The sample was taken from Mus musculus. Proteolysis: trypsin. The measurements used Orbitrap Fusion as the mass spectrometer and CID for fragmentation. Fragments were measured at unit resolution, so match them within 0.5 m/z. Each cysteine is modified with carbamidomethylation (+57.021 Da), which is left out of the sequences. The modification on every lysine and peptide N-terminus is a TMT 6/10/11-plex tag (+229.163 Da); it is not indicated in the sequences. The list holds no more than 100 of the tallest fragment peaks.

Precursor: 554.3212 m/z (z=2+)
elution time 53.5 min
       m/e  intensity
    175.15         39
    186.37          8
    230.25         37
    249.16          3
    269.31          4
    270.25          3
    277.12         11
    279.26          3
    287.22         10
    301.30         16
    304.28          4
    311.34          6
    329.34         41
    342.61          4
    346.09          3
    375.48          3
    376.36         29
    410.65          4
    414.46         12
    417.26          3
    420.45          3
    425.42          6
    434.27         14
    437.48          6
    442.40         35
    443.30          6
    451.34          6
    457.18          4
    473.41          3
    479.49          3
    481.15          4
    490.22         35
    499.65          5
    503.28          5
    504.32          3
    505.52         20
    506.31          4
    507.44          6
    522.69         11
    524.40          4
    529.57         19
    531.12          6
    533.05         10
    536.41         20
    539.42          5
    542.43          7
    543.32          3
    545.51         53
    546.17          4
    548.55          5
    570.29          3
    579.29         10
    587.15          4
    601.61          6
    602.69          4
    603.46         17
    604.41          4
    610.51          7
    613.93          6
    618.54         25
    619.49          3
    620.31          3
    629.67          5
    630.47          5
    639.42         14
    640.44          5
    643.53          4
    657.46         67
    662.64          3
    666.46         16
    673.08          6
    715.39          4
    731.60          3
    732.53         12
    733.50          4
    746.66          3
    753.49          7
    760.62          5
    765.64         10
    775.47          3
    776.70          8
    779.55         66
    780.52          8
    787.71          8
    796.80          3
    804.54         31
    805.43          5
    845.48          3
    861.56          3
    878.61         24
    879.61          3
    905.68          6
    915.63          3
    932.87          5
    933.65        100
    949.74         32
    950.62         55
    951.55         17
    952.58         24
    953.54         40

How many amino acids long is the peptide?
The peptide is 7 residues long.

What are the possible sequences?
VLSQFER - near certain

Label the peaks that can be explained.
y1 at 175.15 | y2-NH3 at 287.22 | a1 at 301.30 | y2 at 304.28 | b1 at 329.34 | a2 at 414.46 | y3-NH3 at 434.27 | b2 at 442.40 | b2 isotope at 443.30 | y3 at 451.34 | b3 at 529.57 | prec-H2O++ at 545.51 | y4 at 579.29 | b4-H2O at 639.42 | b4 at 657.46 | y5 at 666.46 | y6 at 779.55 | y6 isotope at 780.52 | b5 at 804.54 | b5 isotope at 805.43 | b6-H2O at 915.63 | b6 at 933.65

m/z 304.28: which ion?
m/z 304.28 = y2; the last 2 residues (ER), charge 1+.

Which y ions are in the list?
y1, y2, y3, y4, y5 and y6.

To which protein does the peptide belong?
Sodium channel protein type 7 subunit alpha (Scn7a, B1AYL1), residues 1037 to 1043.

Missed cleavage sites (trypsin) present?
No missed sites.